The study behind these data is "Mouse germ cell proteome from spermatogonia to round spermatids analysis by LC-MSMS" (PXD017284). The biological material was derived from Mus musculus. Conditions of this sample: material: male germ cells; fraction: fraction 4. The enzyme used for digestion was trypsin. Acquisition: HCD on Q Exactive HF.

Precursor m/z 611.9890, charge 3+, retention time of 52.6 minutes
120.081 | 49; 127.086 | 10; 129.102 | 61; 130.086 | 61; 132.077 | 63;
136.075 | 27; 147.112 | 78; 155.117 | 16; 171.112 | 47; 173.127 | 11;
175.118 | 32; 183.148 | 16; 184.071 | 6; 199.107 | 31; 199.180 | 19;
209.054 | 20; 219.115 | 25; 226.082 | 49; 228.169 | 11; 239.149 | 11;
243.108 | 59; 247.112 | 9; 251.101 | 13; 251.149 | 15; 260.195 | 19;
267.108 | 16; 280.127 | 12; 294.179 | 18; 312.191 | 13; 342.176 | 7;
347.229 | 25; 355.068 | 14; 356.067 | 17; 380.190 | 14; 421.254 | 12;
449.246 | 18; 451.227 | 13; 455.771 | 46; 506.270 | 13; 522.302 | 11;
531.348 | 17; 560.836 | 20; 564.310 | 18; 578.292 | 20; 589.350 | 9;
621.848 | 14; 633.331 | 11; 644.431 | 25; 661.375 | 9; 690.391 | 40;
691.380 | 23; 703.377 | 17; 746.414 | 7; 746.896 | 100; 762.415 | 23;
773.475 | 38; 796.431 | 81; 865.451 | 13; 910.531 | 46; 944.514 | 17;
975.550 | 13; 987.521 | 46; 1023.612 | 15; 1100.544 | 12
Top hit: NQVSYVRPAEPAFLSR
Match probability: 99%
Not ruled out: none found
Calculated monoisotopic mass: 1832.9533 Da; Explained intensity: 33%; Backbone bonds with an ion: 8 of 15; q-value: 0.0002; Neutral mass: 1832.945 Da; Order taken from the database: N1-Q2, V6-R7, P8-E10, P11-A12, F13-S15
Assigned peaks:
120.081 → imm. F
136.075 → imm. Y
175.118 → y1
226.082 → b2-NH3
243.108 → b2
342.176 → b3
506.270 → int SYVR
522.302 → y4
621.848 → y11^2+
690.391 → y6
703.377 → y12^2+
746.896 → y13^2+
796.431 → y14^2+
987.521 → y9
Probable second peptide in the scan: TPLHEIALSIK, charge 2, m/z 611.36; its peaks: y1 147.112, b2 199.107, y2 260.195, b3 312.191, y3 347.229, b4 449.246, y5 531.348, b5 578.292, y6 644.431, b7 762.415, y7 773.475, y8 910.531, y9 1023.612